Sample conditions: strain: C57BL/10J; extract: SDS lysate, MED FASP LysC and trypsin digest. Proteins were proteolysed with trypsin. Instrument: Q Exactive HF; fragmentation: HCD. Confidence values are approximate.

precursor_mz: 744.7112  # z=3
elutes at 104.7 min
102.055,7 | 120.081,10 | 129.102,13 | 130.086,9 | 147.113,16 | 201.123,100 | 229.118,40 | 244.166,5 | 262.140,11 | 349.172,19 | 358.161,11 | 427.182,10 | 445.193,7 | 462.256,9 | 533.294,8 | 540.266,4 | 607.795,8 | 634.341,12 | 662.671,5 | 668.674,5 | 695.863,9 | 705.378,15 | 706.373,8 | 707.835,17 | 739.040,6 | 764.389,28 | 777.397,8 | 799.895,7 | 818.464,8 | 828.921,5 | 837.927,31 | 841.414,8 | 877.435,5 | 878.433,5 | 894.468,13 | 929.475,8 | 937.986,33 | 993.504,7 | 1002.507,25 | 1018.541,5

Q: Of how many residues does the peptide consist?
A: Residues: 20.

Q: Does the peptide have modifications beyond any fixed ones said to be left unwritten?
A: None.

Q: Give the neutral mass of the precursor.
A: The expression (m/z − 1.00728) × 3 evaluates to 2231.112 Da.

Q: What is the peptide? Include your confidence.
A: DLESLFHRSEAELATALSDK
How sure: 0.99

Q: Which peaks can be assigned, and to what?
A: 102.055: immonium E; 120.081: immonium F; 129.102: y1-H2O; 130.086: y1-NH3; 147.113: y1; 201.123: a2; 229.118: b2; 262.140: y2; 349.172: y3; 358.161: b3; 427.182: b4-H2O; 445.193: b4; 462.256: y4; 533.294: y5; 540.266: b5-H2O; 607.795: b10^2+; 634.341: y6; 668.674: y18^3+; 695.863: y13^2+; 705.378: y7; 706.373: y19^3+; 707.835: b12^2+; 739.040: prec-NH3^3+; 799.895: b14^2+; 818.464: y8; 828.921: y15-H2O^2+; 837.927: y15^2+; 841.414: b15-H2O^2+; 894.468: y16^2+; 929.475: y17-NH3^2+; 937.986: y17^2+; 993.504: y18-H2O^2+; 1002.507: y18^2+; 1018.541: y10